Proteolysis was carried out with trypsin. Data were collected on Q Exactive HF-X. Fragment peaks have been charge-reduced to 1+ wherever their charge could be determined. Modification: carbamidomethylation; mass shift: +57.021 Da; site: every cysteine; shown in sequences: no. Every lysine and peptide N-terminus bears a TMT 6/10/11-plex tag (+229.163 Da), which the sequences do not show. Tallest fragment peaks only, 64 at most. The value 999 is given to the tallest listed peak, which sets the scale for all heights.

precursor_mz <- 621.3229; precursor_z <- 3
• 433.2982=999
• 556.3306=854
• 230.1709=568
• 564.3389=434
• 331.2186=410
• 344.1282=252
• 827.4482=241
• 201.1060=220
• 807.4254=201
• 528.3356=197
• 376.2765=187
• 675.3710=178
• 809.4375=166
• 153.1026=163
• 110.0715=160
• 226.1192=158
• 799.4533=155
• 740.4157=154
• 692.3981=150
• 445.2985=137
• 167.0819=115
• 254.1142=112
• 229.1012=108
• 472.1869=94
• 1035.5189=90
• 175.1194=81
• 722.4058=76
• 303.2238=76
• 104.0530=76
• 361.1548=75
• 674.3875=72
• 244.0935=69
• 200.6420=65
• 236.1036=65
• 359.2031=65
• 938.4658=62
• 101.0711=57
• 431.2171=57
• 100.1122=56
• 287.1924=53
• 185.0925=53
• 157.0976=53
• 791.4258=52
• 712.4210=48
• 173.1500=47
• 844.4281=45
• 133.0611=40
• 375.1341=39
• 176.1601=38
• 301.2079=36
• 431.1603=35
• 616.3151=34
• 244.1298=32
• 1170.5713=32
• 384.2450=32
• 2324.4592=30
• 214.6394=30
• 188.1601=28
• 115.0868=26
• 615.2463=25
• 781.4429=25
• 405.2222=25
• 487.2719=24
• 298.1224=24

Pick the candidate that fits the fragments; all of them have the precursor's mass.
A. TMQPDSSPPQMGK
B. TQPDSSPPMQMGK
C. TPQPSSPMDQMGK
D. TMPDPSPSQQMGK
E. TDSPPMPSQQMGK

(C)

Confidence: near certain, 99%
Fragment matches: 376.2765 [y1] | 433.2982 [y2] | 564.3389 [y3] | 692.3981 [y4] | 807.4254 [y5] | 938.4658 [y6] | 1035.5189 [y7] | 331.2186 [b1] | 556.3306 [b3] | 740.4157 [b5] | 827.4482 [b6] | 1170.5713 [b9] | 674.3875 [y4-H2O] | 675.3710 [y4-NH3] | 722.4058 [b5-H2O] | 809.4375 [b6-H2O] | 303.2238 [a1] | 528.3356 [a3] | 712.4210 [a5] | 799.4533 [a6] | 157.0976 [PS-CO internal] | 167.0819 [PS-H2O internal] | 185.0925 [PS internal] | 201.1060 [PM-CO internal] | 226.1192 [PQ internal] | 229.1012 [PM internal] | 244.0935 [DQ internal] | 344.1282 [PMD internal] | 375.1341 [MDQ internal] | 431.1603 [SPMD internal] | 472.1869 [PMDQ internal] | 615.2463 [PSSPMD internal] | 101.0711 [immonium Q] | 104.0530 [immonium M] | 230.1709 [intact tag]